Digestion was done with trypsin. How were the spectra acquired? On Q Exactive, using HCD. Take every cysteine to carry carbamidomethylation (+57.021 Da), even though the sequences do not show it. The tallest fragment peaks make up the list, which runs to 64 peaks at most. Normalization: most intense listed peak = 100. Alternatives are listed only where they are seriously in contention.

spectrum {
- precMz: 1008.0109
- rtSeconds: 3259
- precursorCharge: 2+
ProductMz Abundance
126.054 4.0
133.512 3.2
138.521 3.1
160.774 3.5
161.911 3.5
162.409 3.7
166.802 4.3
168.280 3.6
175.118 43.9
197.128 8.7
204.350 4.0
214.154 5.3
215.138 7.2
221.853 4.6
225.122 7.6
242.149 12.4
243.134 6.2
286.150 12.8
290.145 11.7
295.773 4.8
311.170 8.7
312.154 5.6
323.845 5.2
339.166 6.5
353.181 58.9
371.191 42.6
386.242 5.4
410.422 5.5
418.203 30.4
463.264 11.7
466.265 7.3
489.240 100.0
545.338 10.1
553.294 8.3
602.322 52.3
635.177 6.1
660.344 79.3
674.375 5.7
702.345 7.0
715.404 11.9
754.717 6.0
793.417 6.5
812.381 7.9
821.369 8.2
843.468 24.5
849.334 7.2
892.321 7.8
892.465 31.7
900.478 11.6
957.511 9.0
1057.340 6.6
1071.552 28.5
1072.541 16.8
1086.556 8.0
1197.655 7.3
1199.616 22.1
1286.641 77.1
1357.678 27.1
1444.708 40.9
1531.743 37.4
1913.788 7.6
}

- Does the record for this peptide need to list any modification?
  None to report.

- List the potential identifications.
  ELQLSSASQNNGAIIAQDR
Posterior probability: 99%
Close rivals: n/a

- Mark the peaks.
  175.118 -> y1, 214.154 -> int(LQ-CO), 215.138 -> a2, 225.122 -> b2-H2O, 242.149 -> int(LQ), 243.134 -> b2, 290.145 -> y2, 353.181 -> b3-H2O, 371.191 -> b3, 418.203 -> y3, 466.265 -> b4-H2O, 489.240 -> y4, 553.294 -> b5-H2O, 602.322 -> y5, 715.404 -> y6, 843.468 -> y8, 957.511 -> y9, 1071.552 -> y10, 1199.616 -> y11, 1286.641 -> y12, 1357.678 -> y13, 1444.708 -> y14, 1531.743 -> y15

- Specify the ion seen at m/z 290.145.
  m/z: 290.145 | Ion: y2 | Description: the last 2 residues (DR), charge 1+

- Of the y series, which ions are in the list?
  y1, y2, y3, y4, y5, y6, y8, y9, y10, y11, y12, y13, y14 and y15.